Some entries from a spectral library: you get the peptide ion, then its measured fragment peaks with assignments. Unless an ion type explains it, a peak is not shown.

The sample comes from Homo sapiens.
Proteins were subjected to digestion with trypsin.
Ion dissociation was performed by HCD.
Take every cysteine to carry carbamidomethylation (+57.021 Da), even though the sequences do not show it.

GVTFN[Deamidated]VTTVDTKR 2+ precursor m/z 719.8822
(120.08,0.051) immonium F
(129.10,0.172) a(2)
(157.10,0.109) b(2)
(175.12,0.159) y(1)
(221.13,0.138) TF-28 internal
(240.13,0.147) b(3)-18
(249.12,0.103) TF internal
(258.15,0.246) b(3)
(364.15,0.266) TFN[Deamidated] internal
(387.20,0.066) b(4)-18
(404.26,0.300) y(3)
(463.22,0.047) VTFN[Deamidated] internal
(492.24,0.035) a(5)
(502.23,0.185) b(5)-18
(519.29,0.284) y(4)
(520.24,0.099) b(5)
(601.30,0.126) b(6)-18
(618.36,0.224) y(5)
(619.31,0.103) b(6)
(820.45,1.000) y(7)
(919.52,0.323) y(8)
(1016.53,0.040) y(9)-18
(1034.56,0.436) y(9)
(1181.62,0.174) y(10)
(1282.67,0.043) y(11)
ID confidence: 99%